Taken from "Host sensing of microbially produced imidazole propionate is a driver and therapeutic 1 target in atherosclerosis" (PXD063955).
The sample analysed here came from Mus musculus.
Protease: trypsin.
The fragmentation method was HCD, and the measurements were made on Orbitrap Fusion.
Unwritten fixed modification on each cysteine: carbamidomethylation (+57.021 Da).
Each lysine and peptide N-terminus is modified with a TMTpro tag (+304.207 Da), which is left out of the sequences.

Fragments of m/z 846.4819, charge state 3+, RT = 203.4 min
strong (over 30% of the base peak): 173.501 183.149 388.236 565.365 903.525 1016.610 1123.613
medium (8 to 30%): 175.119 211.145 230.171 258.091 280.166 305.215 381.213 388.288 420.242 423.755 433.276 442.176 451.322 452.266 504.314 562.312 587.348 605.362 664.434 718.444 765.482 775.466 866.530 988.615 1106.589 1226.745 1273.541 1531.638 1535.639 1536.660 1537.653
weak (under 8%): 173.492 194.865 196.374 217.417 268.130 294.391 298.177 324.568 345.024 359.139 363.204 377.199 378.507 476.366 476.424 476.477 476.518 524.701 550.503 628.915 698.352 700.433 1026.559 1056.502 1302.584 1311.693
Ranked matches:
1) QATLGAGLPISTPCTTVNK | 99%
PTMs: only the fixed ones | Chemical formula: C98[13C]14H191N25[15N]4O34S | Matched intensity: 65% | Protein: Acetyl-CoA acetyltransferase, mitochondrial (Acat1, Q8QZT1) | Species: Mus musculus | Residues the ladder does not order: A6-G7, P9-I10, S11-T12
Assigned peaks: internal LP-28 183.149, internal LP 211.145, internal PC 258.091, internal PIS-18 280.166, internal PIS 298.177, tag ion 305.215, internal TPC 359.139, b1 433.276, y1 451.322, b2 504.314, y7^2+ 562.312, y2 565.365, b3-18 587.348, b3 605.362, y3 664.434, b4-18 700.433, b4 718.444, y4 765.482, b5 775.466, y5 866.530, b7 903.525, a8 988.615, b8 1016.610, y6 1026.559, y7-17 1106.589, y7 1123.613, b10 1226.745, y9 1311.693